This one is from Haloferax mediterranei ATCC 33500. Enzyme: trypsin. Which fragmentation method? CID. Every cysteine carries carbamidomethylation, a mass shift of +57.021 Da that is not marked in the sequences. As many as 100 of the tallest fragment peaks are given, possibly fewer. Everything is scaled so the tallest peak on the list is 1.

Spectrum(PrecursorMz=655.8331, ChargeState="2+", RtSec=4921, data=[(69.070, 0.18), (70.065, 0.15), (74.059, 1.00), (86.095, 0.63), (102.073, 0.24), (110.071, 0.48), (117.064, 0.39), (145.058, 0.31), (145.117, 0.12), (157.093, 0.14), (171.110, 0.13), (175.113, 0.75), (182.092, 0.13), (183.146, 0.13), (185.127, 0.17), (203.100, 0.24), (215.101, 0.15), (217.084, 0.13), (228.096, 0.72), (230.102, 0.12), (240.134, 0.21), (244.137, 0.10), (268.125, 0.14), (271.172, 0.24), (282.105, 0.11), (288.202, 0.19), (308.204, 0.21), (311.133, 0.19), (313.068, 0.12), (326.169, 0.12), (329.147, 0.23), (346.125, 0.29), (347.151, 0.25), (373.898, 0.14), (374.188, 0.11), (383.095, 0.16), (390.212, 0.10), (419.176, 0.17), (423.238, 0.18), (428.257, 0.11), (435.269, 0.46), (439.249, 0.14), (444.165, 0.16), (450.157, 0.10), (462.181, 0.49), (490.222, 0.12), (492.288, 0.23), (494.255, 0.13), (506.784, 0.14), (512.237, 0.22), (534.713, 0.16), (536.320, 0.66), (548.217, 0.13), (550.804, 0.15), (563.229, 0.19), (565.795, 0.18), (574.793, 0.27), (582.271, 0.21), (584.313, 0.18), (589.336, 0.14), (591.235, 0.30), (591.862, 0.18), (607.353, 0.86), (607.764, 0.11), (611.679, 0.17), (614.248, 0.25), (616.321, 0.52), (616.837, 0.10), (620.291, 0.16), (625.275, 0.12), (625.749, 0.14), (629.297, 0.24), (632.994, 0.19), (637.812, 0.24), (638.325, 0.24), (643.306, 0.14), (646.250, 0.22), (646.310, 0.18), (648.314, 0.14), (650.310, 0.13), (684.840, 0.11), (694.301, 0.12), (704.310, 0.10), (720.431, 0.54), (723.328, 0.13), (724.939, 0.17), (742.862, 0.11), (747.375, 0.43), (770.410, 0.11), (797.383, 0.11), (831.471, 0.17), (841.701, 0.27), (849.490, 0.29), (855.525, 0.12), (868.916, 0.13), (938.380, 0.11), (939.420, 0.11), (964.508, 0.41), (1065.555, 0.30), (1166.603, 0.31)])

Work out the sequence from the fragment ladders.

Converting the precursor at m/z 655.8331 (2+) to neutral mass gives 1309.652 Da.

For the y series, read from the C-terminus and start from water plus a proton (19.018):
y2 288.202: +269.184 = perhaps L/I + R (order unknown)
y3 435.269: +147.067 = F
y4 536.320: +101.051 = T
y5 607.353: +71.033 = A
y6 720.431: +113.078 = L/I
y7 849.490: +129.059 = E
y8 964.508: +115.018 = D
y9 1065.555: +101.047 = T
y10 1166.603: +101.048 = T
Between the last y ion and the whole peptide (MH+): 144.06 = perhaps G + S (order unknown)

b series, read from the N-terminus, beginning at a proton (1.007):
b(n) 145.058: +144.051 = perhaps G + S (order unknown)
b(n) 347.151: +202.093 = perhaps A + M, or T + T (order unknown)
b(n) 462.181: +115.030 = D
b(n) 704.310: +242.129 = perhaps E + L/I, or K + N (order unknown)

Together the steps give [144.051 Da]TTDELATF[269.184 Da], with each open stretch written as its mass. Each L may be isoleucine.

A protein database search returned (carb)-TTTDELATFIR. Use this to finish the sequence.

(carb)-T accounts for the 144.051 gap (calc. 144.053).
IR accounts for the 269.184 gap (calc. 269.185).
Total: 1309.651 Da calculated, 1309.652 Da from the precursor.

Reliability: fairly confident, 90%
Peak labels:
- 74.059: Imm-T
- 86.095: Imm-L/I
- 117.064: a(1)
- 145.058: b(1)
- 228.096: b(2)-H2O
- 271.172: y(2)-NH3
- 288.202: y(2)
- 329.147: b(3)-H2O
- 346.125: int. TDE
- 347.151: b(3)
- 435.269: y(3)
- 444.165: b(4)-H2O
- 462.181: b(4)
- 536.320: y(4)
- 574.793: y(10)-H2O++
- 589.336: y(5)-H2O
- 607.353: y(5)
- 704.310: b(6)
- 720.431: y(6)
- 831.471: y(7)-H2O
- 849.490: y(7)
- 964.508: y(8)
- 1065.555: y(9)
- 1166.603: y(10)